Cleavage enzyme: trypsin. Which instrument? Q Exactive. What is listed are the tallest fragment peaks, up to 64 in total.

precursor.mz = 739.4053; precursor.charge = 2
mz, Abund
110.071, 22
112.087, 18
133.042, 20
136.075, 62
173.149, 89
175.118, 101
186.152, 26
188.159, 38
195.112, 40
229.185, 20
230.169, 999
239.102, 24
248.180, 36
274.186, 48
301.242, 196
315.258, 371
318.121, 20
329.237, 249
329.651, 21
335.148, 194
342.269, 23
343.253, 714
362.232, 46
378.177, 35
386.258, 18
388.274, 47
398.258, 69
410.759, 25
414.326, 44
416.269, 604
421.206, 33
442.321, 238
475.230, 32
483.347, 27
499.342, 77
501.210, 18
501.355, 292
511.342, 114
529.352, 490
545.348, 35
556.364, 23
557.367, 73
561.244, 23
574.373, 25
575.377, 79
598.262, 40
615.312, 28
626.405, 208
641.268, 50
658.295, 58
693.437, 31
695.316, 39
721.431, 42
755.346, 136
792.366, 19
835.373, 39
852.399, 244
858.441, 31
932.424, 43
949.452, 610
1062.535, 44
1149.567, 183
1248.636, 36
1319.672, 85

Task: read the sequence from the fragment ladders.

The precursor ion at m/z 739.4053 carries charge 2+, so its neutral mass is 1476.796 Da.

In the y series, reading runs from the C-terminus and begins at water plus a proton (19.018):
y1 175.118: +156.100 = R
y2 335.148: +160.030 = C(+57.02)
y4 561.244: +226.096 = tentatively E + P, order unknown
y5 658.295: +97.051 = P
y6 755.346: +97.051 = P
y7 852.399: +97.053 = P
y8 949.452: +97.053 = P
y9 1062.535: +113.083 = L/I
y10 1149.567: +87.032 = S
Last y -> MH+ (whole peptide): 328.24 = V with the terminal +229.16

Stepping through the b ions from the N-terminus, beginning from a proton (1.007):
b1 329.237: +328.230 = V with the terminal +229.16
b2 416.269: +87.032 = S
b3 529.352: +113.083 = L/I
b4 626.405: +97.053 = P

The steps fix [TMT6plex]-VSLPPPP<gap 226.096>C[Carbamidomethyl]R, where a mass stands for residues that they leave open. L = Leu or Ile.

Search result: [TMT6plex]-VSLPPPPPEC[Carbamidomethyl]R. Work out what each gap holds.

226.096 Da is PE, whose residues add up to 226.095.
Its calculated mass is 1476.796 Da, and the precursor gives 1476.796.

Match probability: 99%
Annotation: 175.118 (y1 +R), 335.148 (y2 +C[Carbamidomethyl]), 561.244 (y4 +PE), 658.295 (y5 +P), 329.651 (y5(2+)), 755.346 (y6 +P), 378.177 (y6(2+)), 852.399 (y7 +P), 949.452 (y8 +P), 475.230 (y8(2+)), 1062.535 (y9 +L), 1149.567 (y10 +S), 329.237 (b1 +[TMT6plex]-V), 416.269 (b2 +S), 529.352 (b3 +L), 626.405 (b4 +P), 318.121 (y2-17), 641.268 (y5-17), 835.373 (y7-17), 932.424 (y8-17), 398.258 (b2-18), 511.342 (b3-18), 301.242 (a1), 388.274 (a2), 501.355 (a3), 195.112 (int(PP)), 421.206 (int(PPPE)), 615.312 (int(PPPPPE)), 112.087 (Imm-R-17), 133.042 (Imm-C(cam)), 230.169 (tag ion)